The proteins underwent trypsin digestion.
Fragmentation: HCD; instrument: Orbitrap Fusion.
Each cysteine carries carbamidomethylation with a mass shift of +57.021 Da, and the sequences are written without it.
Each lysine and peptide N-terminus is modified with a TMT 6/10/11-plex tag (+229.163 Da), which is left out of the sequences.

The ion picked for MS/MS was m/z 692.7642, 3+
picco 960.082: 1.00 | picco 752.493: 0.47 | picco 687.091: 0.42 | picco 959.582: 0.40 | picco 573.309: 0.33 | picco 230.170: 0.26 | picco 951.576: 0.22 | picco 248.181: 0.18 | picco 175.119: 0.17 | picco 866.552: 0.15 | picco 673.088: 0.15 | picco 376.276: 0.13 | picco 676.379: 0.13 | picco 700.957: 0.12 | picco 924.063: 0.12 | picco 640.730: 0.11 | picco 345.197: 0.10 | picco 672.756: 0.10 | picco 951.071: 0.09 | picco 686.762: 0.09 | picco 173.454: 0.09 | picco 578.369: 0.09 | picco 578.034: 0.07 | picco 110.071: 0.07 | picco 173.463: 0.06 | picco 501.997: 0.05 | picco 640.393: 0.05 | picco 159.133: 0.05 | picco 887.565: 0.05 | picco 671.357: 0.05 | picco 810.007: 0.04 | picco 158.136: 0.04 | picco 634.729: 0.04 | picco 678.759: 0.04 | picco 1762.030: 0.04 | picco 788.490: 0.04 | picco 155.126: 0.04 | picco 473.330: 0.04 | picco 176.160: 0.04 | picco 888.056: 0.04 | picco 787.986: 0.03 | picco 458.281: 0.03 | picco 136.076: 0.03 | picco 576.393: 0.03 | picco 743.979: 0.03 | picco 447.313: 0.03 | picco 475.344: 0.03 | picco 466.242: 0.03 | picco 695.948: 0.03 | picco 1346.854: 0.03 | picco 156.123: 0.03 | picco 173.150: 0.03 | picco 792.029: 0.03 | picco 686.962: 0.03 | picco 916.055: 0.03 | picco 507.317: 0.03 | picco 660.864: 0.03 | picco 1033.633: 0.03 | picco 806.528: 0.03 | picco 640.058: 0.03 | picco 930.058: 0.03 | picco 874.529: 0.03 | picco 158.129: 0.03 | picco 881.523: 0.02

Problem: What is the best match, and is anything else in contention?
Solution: DLDLKKPIYQR, near certain

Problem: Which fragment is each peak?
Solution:
ion	m/z
y8++	752.493
p-NH3+++	687.091
b3	573.309
intact tag	230.170
y1	175.119
y10++	866.552
y5	676.379
b6++	700.957
b1	345.197
p-H2O+++	686.762
y10+++ iso1	578.369
y10+++	578.034
y8+++	501.997
b9++	887.565
y9++	810.007
b2	458.281
imm Y	136.076
y8-NH3++	743.979
y3	466.242
y7++	695.948
y6	1033.633